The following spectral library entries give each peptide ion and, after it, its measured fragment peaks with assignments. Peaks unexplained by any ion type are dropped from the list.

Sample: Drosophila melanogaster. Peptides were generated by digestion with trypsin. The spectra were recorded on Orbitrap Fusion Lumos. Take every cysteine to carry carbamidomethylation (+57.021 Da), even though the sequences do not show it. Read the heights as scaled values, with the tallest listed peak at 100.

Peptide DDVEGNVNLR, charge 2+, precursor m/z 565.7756
175.118|9.3% (y1+)
203.064|4.2% (a2+)
231.060|15.9% (b2+)
330.130|10.1% (b3+)
402.242|4.9% (y3+)
501.320|5.1% (y4+)
556.777|5.5% (p-H2O++)
615.362|6.6% (y5+)
672.382|87.5% (y6+)
783.410|7.6% (y7-H2O+)
784.400|5.4% (y7-NH3+)
801.425|100.0% (y7+)
900.508|6.8% (y8+)
Reliability: confident, 99%

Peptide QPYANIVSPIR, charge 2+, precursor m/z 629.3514
136.075|54.3% (immonium Y)
175.117|19.3% (y1+)
208.107|37.0% (b2-H2O+)
372.153|21.7% (b3-NH3+)
385.251|32.6% (y3+)
472.288|74.5% (y4+)
557.239|42.8% (b5-NH3+)
571.355|99.5% (y5+)
670.324|45.4% (b6-NH3+)
684.429|56.6% (y6+)
798.487|100.0% (y7+)
1032.567|79.3% (y9+)
Reliability: confident, 99%